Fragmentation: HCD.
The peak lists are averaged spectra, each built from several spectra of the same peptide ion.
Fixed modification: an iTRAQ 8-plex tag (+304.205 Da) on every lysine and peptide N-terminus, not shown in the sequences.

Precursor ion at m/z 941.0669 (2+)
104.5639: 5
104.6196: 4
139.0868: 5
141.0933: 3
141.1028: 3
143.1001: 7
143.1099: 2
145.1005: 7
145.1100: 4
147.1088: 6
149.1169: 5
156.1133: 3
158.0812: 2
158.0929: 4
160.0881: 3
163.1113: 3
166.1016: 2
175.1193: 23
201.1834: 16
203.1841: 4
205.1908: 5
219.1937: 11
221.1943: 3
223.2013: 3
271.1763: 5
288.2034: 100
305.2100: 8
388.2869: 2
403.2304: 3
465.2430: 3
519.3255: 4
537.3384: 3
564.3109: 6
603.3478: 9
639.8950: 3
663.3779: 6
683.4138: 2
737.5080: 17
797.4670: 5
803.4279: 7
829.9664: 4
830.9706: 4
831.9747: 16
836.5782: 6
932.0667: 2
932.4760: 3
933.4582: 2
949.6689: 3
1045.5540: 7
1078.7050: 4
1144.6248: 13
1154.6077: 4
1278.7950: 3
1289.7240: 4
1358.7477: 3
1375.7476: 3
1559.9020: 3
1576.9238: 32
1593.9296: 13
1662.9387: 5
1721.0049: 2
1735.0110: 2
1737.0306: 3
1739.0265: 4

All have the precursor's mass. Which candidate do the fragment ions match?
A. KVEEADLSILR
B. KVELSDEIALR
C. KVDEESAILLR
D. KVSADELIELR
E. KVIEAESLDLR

Candidate E. For the b and y ions, the match counts are 8 for A, 10 for B, 8 for C, 8 for D and 17 for E.

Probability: 99%
Fragment annotation: 175.1193 [y1]; 288.2034 [y2]; 403.2304 [y3]; 603.3478 [y5]; 803.4279 [y7]; 932.4760 [y8]; 1045.5540 [y9]; 1144.6248 [y10]; 737.5080 [b1]; 836.5782 [b2]; 949.6689 [b3]; 1078.7050 [b4]; 1278.7950 [b6]; 639.8950 [b6^2]; 683.4138 [b7^2]; 1593.9296 [b9]; 797.4670 [b9^2]; 158.0929 [y1-NH3]; 271.1763 [y2-NH3]; 1576.9238 [b9-NH3]; 932.0667 [precursor-H2O^2]; 305.2100 [cleaved tag]